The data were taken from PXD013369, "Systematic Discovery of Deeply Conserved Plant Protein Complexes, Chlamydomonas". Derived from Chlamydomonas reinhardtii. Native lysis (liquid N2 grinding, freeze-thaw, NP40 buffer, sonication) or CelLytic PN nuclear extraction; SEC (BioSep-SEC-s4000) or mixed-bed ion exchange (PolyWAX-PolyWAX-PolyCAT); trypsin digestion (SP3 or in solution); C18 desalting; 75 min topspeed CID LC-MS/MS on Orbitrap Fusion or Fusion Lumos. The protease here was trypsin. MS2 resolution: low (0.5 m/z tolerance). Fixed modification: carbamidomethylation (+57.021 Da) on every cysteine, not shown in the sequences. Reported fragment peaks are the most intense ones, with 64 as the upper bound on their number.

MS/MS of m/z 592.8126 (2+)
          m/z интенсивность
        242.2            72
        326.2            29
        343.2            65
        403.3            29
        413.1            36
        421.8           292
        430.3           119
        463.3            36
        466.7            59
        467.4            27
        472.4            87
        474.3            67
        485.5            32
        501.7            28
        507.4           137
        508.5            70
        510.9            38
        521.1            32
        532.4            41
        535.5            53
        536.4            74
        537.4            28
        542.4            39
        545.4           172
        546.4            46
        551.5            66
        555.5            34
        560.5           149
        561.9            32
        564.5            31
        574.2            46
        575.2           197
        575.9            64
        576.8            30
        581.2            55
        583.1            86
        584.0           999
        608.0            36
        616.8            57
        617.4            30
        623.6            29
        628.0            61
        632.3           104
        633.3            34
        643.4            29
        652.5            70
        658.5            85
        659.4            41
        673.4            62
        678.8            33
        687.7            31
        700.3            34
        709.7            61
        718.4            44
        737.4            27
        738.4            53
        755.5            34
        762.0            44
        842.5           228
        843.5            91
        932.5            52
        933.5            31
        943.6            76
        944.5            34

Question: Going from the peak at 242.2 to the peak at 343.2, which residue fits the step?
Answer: Between the peaks lies a gap of 101.0, matching threonine (T), for which the residue mass is 101.0.

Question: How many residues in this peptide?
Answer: Residues: 11.

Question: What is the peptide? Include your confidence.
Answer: QLTPLSDPASR
Probability correct: 99%

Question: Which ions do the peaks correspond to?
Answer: 242.2 (b2), 326.2 (b3-NH3), 343.2 (b3), 421.8 (y8++), 430.3 (y4), 472.4 (y9++), 536.4 (b5-NH3), 537.4 (b5-NH3 13C), 545.4 (y5), 546.4 (y5 13C), 584.0 (prec-H2O++), 632.3 (y6), 633.3 (y6 13C), 737.4 (b7-H2O), 738.4 (b7-NH3), 755.5 (b7), 842.5 (y8), 843.5 (y8 13C), 943.6 (y9), 944.5 (y9 13C)

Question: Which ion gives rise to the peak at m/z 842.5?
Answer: m/z 842.5 is due to y8, that is, the last 8 residues (PLSDPASR), charge 1+.

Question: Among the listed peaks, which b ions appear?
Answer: b2, b3 and b7.